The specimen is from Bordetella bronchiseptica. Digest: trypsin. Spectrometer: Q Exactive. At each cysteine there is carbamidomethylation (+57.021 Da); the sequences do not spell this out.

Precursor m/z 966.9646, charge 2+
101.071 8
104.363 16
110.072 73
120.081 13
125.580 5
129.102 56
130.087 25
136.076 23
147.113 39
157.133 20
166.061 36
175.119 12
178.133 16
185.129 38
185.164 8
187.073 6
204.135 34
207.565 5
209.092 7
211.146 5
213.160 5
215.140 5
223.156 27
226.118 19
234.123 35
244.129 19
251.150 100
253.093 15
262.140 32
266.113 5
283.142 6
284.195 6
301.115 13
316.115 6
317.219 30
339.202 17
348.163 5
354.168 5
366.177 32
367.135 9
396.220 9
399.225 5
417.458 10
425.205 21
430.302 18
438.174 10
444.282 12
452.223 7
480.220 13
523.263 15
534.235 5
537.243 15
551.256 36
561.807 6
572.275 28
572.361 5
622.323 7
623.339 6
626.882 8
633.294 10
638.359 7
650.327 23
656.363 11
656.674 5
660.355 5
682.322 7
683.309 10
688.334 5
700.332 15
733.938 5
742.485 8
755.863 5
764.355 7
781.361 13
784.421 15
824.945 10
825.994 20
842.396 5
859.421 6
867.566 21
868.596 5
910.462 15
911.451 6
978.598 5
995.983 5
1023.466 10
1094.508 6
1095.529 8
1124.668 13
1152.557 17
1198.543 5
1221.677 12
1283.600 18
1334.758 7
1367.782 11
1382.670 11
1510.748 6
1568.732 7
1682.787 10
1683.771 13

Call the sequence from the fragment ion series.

For the precursor at m/z 966.9646 in charge state 2+, the neutral mass is 1931.915 Da.

Reading from the C-terminal end, the y series starts at water plus a proton (19.018):
y1 147.113: +128.095 = K
y2 262.140: +115.027 = D
y3 425.205: +163.065 = Y
y4 572.275: +147.070 = F
y5 700.332: +128.057 = Q
y7 910.462: +210.130 = a gap that may be L/I + P (this step gives no order)
y9 1095.529: +185.067 = a gap that may be A + N, or G + Q (this step gives no order)
y10 1152.557: +57.028 = G
y11 1283.600: +131.043 = M
y12 1382.670: +99.070 = V
y ion 1682.787: +300.117 = a gap that may be H + Y, or N + W (this step gives no order)
From the last y ion to the whole peptide (MH+): 250.13 = a gap that may be H + L/I (this step gives no order)

b-ion series, N-terminus onward, starting at 1.007 (a proton):
b2 251.150: +250.143 = a gap that may be H + L/I (this step gives no order)
b3 366.177: +115.027 = D
b4 480.220: +114.043 = N
b5 551.256: +71.036 = A
b6 650.327: +99.071 = V
b7 781.361: +131.034 = M
b ion 1023.466: +242.105 = a gap that may be N + Q (this step gives no order)

Putting the steps together: <250.143>DNAVMG<185.067><210.130>QFYDK. This is not a full sequence.

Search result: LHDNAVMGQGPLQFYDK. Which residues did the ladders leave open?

LH weighs 250.143, for the gap of 250.143.
QG weighs 185.080, for the gap of 185.067.
PL weighs 210.137, for the gap of 210.130.
The whole peptide comes to 1931.920 Da, against 1931.915 measured.

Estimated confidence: high
Matched peaks:
ion	m/z
y1 +K	147.113
y2 +D	262.140
y3 +Y	425.205
y4 +F	572.275
y5 +Q	700.332
y7 +PL	910.462
y9 +QG	1095.529
y10 +G	1152.557
y11 +M	1283.600
y12 +V	1382.670
y15 +DNA	1682.787
b2 +LH	251.150
b3 +D	366.177
b4 +N	480.220
b5 +A	551.256
b6 +V	650.327
b7 +M	781.361
b10 +GQG	1023.466
y1-H2O	129.102
y1-NH3	130.087
y2-H2O	244.129
y5-H2O	682.322
y5-NH3	683.309
b3-H2O	348.163
b5-NH3	534.235
b6-NH3	633.294
a2	223.156
a4	452.223
a5	523.263
int(HD)	253.093
int(QGP)	283.142
int(DNA)	301.115
int(PLQ)	339.202
int(HDN)	367.135
int(HDNA)	438.174
int(PLQFYD)	764.355
imm Q	101.071
imm H	110.072
imm F	120.081
imm Y	136.076